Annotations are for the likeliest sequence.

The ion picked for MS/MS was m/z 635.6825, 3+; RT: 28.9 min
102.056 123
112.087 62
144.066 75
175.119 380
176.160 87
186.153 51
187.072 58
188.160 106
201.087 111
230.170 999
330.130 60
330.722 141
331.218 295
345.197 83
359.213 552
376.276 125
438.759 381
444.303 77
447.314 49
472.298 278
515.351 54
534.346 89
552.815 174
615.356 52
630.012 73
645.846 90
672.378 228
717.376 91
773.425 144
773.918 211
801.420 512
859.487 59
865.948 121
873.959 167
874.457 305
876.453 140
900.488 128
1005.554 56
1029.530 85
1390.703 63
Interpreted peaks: 175.119 [y1], 330.722 [y3++], 438.759 [y5++], 1005.554 [y6], 552.815 [y7++], 645.846 [y9++], 717.376 [y10++], 773.918 [y11++], 359.213 [b1], 472.298 [b2], 615.356 [b3], 672.378 [b4], 801.420 [b5], 900.488 [b6], 1029.530 [b7], 515.351 [y2-NH3], 859.487 [y5-NH3], 331.218 [a1], 444.303 [a2], 773.425 [a5], 630.012 [precursor-NH3+++], 187.072 [GE internal], 201.087 [E(me)G internal], 330.130 [E(me)GE internal], 102.056 [imm(E)], 112.087 [imm(R-NH3)], 230.170 [tag ion]
Match: (tmt)-ELE(me)GEVESEQK(tmt)R, probability 90%
Mods: a TMT 6/10/11-plex tag on the N-terminus, methylation on E3 and a TMT 6/10/11-plex tag on K11
Error: +0.0 ppm
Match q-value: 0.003
Protein: Myosin-2 (Myh2, G3UW82)
Order taken from the database: S8-E9, Q10-K11

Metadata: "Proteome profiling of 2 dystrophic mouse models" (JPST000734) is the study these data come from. Organism(s): Mus musculus. The sample: strain: C57BL/6 background; material: tibialis anterior muscle; health: mixed: healthy and Duchenne muscular dystrophy models; time: 16 weeks of age; multiplexed genotypes: wild type, mdx, mdx52 (3 mice each); fraction: IEF fraction 47. Digestion enzyme: trypsin. The instrument was Q Exactive, and the fragmentation method was HCD.